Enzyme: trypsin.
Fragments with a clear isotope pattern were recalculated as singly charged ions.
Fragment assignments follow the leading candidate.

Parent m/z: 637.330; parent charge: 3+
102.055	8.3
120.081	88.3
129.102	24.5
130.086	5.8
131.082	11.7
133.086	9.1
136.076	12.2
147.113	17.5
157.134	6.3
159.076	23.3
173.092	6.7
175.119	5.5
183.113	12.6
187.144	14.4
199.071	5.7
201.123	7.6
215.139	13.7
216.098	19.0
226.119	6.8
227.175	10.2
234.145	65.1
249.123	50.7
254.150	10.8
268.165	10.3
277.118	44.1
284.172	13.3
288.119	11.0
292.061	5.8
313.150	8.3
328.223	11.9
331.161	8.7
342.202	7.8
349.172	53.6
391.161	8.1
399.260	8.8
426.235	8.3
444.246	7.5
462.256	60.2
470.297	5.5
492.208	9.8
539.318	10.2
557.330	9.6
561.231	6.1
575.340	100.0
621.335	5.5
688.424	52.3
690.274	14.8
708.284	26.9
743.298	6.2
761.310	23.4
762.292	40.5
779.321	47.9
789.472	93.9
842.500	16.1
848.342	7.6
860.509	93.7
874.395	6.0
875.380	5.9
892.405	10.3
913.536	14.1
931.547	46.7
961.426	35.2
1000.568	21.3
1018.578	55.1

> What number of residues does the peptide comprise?
18 amino acid residues.

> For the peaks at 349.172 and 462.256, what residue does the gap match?
The gap comes to 113.084. The residue that fits is leucine or isoleucine (L/I), residue mass 113.084.

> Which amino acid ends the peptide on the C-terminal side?
That is lysine (K).

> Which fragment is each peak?
y1 147.11, y2 234.15, y3 349.17, y4 462.26, y5 575.34, y6 688.42, y7 789.47, y8 860.51, y9 931.55, y10 1018.58, b2 277.12, b3 391.16, b4 492.21, b6 708.28, b7 779.32, b8 892.41, y1-H2O 129.10, y1-NH3 130.09, y3-H2O 331.16, y4-H2O 444.25, y5-H2O 557.33, y8-H2O 842.50, y9-H2O 913.54, y10-H2O 1000.57, b5-H2O 561.23, b6-H2O 690.27, b7-H2O 761.31, b7-NH3 762.29, b8-H2O 874.40, b8-NH3 875.38, b9-H2O 961.43, a2 249.12, internal-SA-CO 131.08, internal-SA 159.08, internal-AT 173.09, internal-LS-H2O 183.11, internal-TL-CO 187.14, internal-LS 201.12, internal-TL 215.14, internal-NT 216.10, internal-LL 227.18, internal-SEA 288.12, internal-TLL 328.22, internal-LID 342.20, internal-ATLL 399.26, imm(E) 102.06, imm(F) 120.08

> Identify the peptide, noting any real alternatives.
FENTSEALSAATLLIDSK (prob. 99%)

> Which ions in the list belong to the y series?
y1, y2, y3, y4, y5, y6, y7, y8, y9 and y10.

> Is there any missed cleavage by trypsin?
Count: 0.

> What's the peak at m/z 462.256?
The ion observed at m/z 462.256 is y4. It represents the last 4 residues (IDSK), charge 1+.